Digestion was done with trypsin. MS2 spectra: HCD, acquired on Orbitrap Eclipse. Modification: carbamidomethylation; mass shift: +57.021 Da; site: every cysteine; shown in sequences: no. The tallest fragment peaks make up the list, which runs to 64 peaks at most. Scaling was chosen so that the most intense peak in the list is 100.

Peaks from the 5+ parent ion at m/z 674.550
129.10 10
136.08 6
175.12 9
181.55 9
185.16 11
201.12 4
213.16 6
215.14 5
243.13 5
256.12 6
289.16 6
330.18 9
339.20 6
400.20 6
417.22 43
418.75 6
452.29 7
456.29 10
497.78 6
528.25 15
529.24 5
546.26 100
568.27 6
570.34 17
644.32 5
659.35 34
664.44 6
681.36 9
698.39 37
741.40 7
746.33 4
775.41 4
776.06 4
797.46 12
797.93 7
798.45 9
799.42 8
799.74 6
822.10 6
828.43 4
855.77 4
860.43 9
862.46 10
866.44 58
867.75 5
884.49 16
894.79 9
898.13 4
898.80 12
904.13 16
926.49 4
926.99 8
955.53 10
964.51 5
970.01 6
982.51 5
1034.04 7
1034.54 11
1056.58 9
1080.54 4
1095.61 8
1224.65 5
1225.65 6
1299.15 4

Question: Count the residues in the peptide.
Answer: Residues: 29.

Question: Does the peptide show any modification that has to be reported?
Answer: No, nothing to report.

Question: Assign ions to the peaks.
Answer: y1 +R at 175.12 | y2 +N at 289.16 | y3 +Q at 417.22 | y4 +E at 546.26 | y5 +L at 659.35 | y5++ at 330.18 | b2 +LS at 201.12 | b5 +THE at 568.27 | b6 +L at 681.36 | b9 +TSL at 982.51 | b10 +L at 1095.61 | b11 +E at 1224.65 | b13++ +KE at 741.40 | b14++ +L at 797.93 | b15++ +E at 862.46 | b16++ +Q at 926.49 | b17++ +S at 970.01 | b18++ +Q at 1034.04 | b20+++ +KE at 775.41 | b23++ +ASD at 1299.15 | b23+++ at 866.44 | b24+++ +L at 904.13 | y3-NH3 at 400.20 | y4-H2O at 528.25 | y4-NH3 at 529.24 | b9-H2O at 964.51 | int. LT at 215.14 | int. EL at 243.13 | b16++ iso1 at 926.99 | b18++ iso1 at 1034.54 | b11 iso1 at 1225.65

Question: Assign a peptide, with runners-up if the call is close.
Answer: LSTHELTSLLEKELEQSQKEASDLLEQNR
Match confidence: 0.99
Probable co-eluting peptide: VLPQLISTITASVQNPALR (3+), giving b2 at 213.16 | y4 at 456.29 | y5 at 570.34 | b6 at 664.44 | y6 at 698.39 | y8 at 884.49 | y9 at 955.53 | y10 at 1056.58